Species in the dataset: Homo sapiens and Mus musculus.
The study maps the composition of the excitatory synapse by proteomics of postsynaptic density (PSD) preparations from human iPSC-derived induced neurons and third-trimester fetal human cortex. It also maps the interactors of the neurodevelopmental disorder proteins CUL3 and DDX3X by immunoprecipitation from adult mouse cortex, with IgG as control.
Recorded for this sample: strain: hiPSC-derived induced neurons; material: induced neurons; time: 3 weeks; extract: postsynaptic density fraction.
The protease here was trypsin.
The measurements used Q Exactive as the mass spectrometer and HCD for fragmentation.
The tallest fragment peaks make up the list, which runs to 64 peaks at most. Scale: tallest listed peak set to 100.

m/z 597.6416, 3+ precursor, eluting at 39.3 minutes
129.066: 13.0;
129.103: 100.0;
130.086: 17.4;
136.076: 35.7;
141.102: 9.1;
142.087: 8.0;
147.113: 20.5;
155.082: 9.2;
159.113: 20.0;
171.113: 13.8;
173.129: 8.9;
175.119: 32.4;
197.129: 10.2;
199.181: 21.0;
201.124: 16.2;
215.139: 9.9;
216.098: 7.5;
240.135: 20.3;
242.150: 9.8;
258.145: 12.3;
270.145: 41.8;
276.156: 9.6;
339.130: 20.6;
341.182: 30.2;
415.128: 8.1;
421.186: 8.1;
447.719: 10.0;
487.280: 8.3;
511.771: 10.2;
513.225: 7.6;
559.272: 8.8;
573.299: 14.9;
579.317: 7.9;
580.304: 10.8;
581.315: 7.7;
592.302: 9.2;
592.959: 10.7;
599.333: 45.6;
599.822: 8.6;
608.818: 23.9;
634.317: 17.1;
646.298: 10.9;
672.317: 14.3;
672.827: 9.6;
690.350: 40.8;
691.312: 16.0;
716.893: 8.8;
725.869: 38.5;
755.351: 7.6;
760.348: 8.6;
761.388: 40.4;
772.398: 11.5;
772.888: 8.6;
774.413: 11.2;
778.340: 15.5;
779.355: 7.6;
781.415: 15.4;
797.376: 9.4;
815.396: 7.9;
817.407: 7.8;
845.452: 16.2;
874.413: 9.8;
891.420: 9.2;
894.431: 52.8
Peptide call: (fo)-LQAAYAGDKADDIQKR
Match confidence: leaning
Peak assignments: 136.076 (imm(Y)) | 142.087 (b1) | 175.119 (y1) | 242.150 (a2) | 270.145 (b2) | 341.182 (b3) | 487.280 (y8^2) | 573.299 (y10^2) | 608.818 (y11^2) | 672.317 (b13-NH3^2) | 690.350 (y12^2) | 725.869 (y13^2) | 761.388 (y14^2) | 774.413 (y6) | 845.452 (y7)